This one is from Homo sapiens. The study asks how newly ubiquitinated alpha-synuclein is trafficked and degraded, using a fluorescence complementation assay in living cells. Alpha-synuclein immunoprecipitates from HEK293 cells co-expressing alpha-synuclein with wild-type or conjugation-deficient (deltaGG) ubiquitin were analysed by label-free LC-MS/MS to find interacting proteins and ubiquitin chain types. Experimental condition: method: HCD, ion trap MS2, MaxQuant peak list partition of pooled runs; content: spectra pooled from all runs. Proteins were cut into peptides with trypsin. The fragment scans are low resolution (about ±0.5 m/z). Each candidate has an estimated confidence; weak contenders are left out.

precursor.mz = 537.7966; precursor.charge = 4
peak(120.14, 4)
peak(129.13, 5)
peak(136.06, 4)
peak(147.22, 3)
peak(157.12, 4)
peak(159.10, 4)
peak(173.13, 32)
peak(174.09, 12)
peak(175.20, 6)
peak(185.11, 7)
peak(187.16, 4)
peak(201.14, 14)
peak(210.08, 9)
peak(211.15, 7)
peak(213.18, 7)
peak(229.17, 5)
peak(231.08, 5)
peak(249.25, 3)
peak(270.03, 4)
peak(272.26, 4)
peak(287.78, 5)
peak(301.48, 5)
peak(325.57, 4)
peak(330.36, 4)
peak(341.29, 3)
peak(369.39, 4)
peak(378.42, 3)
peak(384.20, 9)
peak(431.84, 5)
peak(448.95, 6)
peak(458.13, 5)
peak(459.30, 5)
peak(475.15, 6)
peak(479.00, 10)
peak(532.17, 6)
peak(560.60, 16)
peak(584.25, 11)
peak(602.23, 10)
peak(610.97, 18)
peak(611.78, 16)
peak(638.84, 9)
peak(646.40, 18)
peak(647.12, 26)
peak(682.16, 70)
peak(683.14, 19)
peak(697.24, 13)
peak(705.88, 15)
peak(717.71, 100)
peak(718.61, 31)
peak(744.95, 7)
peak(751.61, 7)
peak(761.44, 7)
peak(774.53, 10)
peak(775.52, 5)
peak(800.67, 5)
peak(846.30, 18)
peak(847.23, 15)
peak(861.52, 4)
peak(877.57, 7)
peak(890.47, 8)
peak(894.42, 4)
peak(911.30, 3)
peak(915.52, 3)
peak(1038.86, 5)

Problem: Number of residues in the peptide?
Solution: Its length is 22 residues.

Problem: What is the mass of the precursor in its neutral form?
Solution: (m/z − 1.00728) × 4 = 2147.157 Da.

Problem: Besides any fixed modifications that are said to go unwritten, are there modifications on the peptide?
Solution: The answer is no.

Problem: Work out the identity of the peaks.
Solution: 147.22 y1+ | 915.52 y8+ | 610.97 y11++ | 646.40 y12++ | 682.16 y13++ | 717.71 y14++ | 479.00 y14+++ | 846.30 y17++ | 201.14 b2+ | 330.36 b3+ | 602.23 b7+ | 129.13 y1-H2O+ | 187.16 y2-NH3+ | 584.25 b7-H2O+ | 697.24 b8-H2O+ | 173.13 a2+ | 560.60 y10++ or y5+ | 120.14 immonium F

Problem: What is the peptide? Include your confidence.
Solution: TVEGAGSIAAATGFVKKDQLGK
Assignment confidence: confident